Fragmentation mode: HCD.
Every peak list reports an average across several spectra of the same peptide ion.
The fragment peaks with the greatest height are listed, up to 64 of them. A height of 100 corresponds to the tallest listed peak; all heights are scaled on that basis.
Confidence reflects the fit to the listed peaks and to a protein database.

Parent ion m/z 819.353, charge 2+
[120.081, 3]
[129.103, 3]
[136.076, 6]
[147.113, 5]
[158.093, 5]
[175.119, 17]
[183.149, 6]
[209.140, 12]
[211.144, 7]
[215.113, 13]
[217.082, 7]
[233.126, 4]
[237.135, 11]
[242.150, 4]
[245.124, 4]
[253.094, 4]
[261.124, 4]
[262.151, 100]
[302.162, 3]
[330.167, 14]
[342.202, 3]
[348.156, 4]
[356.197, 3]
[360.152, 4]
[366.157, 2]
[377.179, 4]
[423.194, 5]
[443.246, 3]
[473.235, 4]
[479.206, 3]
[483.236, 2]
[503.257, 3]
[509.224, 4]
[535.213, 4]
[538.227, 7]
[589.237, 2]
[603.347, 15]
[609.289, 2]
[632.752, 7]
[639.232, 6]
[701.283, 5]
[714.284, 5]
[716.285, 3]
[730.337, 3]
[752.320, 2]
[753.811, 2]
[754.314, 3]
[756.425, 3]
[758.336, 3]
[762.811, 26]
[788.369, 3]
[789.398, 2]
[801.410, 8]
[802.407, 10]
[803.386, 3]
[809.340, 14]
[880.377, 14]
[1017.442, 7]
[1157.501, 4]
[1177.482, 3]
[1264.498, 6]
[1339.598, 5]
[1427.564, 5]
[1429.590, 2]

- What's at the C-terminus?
  R (arginine).

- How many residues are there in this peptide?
  Residues: 14.

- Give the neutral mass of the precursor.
  1636.691 Da, where the mass equals 2 times (m/z − 1.00728).

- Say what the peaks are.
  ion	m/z
y(1) +R	175.119
y(4) +GSC(+57.02)	479.206
y(5) +C(+57.02)	639.232
y(6) +I	752.320
y(7) +G	809.340
y(8) +A	880.377
y(9) +H	1017.442
y(9)++	509.224
y(10)++ +C(+57.02)	589.237
y(11) +S	1264.498
y(11)++	632.752
y(12) +Y	1427.564
y(12)++	714.284
y(13)++ +P	762.811
b(2) +IP	211.144
b(6)	758.336
y(1)-NH3	158.093
y(13)-H2O++	753.811
b(3)-H2O	356.197
a(2)	183.149
a(6)	730.337
internal AGI	242.150
internal PYS	348.156
internal PYSC(+57.02)HA	716.285
Imm-Y	136.076
y(13)-H2O++ isotope	754.314

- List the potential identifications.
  {"IPYSC(+57.02)HAGIC(+57.02)GSC(+57.02)R": "confident, 99%"}

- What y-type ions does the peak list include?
  y1, y4, y5, y6, y7, y8, y9, y10, y11, y12 and y13.

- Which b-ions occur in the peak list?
  b2 and b6.